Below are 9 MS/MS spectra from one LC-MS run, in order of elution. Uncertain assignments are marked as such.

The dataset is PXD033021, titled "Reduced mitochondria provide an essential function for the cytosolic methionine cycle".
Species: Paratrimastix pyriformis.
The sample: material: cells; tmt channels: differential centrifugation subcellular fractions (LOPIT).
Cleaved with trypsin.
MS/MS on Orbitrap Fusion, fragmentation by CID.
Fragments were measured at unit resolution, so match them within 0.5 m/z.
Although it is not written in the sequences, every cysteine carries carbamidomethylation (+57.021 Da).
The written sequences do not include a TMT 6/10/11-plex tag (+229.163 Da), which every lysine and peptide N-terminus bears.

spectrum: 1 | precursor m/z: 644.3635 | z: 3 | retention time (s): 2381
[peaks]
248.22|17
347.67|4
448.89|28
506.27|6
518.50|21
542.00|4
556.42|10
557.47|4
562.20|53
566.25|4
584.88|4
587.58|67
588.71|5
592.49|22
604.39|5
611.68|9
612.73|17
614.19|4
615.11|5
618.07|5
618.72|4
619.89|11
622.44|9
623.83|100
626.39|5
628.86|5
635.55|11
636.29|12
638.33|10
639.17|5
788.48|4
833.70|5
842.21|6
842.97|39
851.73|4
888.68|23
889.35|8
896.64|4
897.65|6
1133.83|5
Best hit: none found

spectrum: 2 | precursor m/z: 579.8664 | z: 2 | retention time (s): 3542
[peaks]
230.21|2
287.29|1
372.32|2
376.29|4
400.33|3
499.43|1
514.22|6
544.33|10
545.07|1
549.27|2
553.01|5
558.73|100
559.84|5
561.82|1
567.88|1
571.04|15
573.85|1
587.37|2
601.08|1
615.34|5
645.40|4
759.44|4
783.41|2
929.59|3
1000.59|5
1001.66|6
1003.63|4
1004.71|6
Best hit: GLNTPAK
P(correct): 0.80
Fragment ions:
mz,ion
376.29,y1
544.33,y3
645.40,y4
759.44,y5
400.33,b2
514.22,b3
615.34,b4
783.41,b6
587.37,a4
571.04,p-H2O++

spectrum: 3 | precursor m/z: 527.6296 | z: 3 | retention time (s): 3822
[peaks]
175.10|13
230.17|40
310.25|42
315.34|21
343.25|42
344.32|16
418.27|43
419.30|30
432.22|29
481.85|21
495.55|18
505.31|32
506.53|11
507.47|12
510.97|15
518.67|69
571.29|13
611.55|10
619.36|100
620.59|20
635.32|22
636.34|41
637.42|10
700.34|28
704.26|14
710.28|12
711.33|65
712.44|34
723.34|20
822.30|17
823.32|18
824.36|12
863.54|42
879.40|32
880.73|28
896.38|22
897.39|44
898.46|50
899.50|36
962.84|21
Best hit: TPAGSGYVPPHLR
P(correct): 0.55
Fragment ions:
mz,ion
175.10,y1
619.36,y5
310.25,y5++
700.34,b6
863.54,b7
432.22,b7++
481.85,b8++
704.26,b12++

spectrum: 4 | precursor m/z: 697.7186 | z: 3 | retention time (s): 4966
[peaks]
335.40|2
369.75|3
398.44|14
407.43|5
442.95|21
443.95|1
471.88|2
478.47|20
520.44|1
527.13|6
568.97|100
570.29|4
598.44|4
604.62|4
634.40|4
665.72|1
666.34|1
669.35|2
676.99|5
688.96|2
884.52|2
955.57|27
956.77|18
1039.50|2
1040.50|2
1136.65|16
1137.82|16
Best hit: none found

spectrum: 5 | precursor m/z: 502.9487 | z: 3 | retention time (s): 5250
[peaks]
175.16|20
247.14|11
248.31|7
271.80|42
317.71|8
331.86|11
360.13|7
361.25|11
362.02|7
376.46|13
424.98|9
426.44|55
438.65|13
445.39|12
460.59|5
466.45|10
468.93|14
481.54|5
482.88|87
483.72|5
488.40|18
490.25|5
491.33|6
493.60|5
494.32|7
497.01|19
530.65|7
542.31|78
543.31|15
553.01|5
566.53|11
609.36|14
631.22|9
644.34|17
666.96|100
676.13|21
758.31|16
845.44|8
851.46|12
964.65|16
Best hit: RFETIMPLDR
P(correct): 0.40
Fragment ions:
mz,ion
175.16,y1
631.22,y5
845.44,y7
331.86,b3++
438.65,b5++
609.36,b8++
666.96,b9++
644.34,b3-H2O
497.01,p-H2O+++

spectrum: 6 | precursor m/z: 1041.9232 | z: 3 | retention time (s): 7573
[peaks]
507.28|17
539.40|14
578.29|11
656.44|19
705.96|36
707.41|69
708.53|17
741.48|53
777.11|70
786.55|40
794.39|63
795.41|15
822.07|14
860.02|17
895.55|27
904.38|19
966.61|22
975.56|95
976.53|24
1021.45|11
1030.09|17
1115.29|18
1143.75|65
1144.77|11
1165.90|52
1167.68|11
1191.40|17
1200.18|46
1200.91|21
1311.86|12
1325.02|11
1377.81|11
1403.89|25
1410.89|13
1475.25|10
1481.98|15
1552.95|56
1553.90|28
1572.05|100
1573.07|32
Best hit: unknown

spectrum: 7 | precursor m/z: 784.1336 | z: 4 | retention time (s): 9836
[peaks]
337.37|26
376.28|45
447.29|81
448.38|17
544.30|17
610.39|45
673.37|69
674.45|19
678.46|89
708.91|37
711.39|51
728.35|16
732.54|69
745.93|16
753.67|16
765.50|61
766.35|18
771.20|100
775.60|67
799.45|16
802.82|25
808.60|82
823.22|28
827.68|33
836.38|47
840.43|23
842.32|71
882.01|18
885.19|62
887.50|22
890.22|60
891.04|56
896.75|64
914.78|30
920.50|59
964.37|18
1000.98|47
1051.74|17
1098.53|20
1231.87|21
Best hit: unidentified

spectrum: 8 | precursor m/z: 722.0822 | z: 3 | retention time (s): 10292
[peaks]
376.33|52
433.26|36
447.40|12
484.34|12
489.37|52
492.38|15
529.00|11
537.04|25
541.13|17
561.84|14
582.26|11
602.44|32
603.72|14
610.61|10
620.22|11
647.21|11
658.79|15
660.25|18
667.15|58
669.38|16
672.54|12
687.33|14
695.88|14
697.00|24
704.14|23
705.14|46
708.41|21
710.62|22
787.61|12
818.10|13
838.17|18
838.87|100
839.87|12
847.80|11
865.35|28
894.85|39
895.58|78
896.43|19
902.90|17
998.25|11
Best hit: no peptide assigned

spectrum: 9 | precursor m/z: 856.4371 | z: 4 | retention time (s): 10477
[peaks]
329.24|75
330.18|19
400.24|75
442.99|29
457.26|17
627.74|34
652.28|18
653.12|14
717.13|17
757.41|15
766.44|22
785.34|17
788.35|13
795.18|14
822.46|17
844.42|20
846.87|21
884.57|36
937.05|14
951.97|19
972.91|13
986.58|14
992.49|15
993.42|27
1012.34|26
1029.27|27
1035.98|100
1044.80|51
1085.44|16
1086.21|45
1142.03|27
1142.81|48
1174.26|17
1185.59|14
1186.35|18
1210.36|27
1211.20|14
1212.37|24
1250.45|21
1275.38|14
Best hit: not identified